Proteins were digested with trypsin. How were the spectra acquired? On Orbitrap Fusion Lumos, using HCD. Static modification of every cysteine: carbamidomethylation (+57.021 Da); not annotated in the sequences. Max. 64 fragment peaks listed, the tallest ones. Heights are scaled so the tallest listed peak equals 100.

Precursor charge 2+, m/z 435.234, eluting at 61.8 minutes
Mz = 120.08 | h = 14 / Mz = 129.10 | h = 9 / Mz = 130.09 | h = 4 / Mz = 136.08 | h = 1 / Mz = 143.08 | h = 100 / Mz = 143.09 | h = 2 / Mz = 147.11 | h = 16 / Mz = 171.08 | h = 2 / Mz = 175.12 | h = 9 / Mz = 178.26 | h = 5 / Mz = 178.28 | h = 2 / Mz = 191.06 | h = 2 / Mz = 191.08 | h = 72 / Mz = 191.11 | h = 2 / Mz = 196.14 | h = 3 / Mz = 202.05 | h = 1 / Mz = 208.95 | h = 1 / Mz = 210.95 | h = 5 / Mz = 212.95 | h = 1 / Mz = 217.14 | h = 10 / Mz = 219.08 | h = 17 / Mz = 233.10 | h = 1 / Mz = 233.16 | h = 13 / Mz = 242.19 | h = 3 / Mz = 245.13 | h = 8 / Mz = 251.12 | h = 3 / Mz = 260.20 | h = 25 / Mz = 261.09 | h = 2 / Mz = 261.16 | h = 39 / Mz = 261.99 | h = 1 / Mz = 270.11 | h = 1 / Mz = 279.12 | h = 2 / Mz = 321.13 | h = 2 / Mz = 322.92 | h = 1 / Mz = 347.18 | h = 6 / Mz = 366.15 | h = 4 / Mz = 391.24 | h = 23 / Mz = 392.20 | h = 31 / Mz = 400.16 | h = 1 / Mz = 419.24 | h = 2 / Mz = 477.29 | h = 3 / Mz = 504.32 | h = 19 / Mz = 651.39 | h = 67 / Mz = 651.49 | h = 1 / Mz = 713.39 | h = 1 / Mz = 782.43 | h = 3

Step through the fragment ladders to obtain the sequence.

The precursor ion (m/z 435.234, charge 2+) has a neutral mass of 868.453 Da.

y series, read from the C-terminus, beginning at water plus a proton (19.018):
y1 147.11: +128.09 = K
y2 260.20: +113.09 = L/I
y3 391.24: +131.04 = M
y4 504.32: +113.08 = L/I
y5 651.39: +147.07 = F
y6 782.43: +131.04 = M
Subtract the last y ion from the whole peptide (MH+): 87.03 = S

The b-ion series, read from the N-terminus, with a start of 1.007 (one proton):
b2 219.08: +218.07 = a gap (could be A + M(+15.99), or M + S, in either order)
b3 366.15: +147.07 = F

The matched sequence, SMFLMIK, has a theoretical mass of 868.455 Da. Note that the steps do not separate L from I.

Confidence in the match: high, 99%
Explained peaks: 191.08 -> a2+; 651.39 -> y5+; 261.16 -> FL internal; 392.20 -> MFL internal; 260.20 -> y2+; 391.24 -> y3+; 504.32 -> y4+; 219.08 -> b2+; 147.11 -> y1+; 120.08 -> imm(F); 233.16 -> FL-CO internal; 217.14 -> LM-CO internal; 129.10 -> y1-H2O+; 245.13 -> LM internal; 130.09 -> y1-NH3+; 366.15 -> b3+; 782.43 -> y6+; 251.12 -> MF-CO internal; 242.19 -> y2-H2O+; 279.12 -> MF internal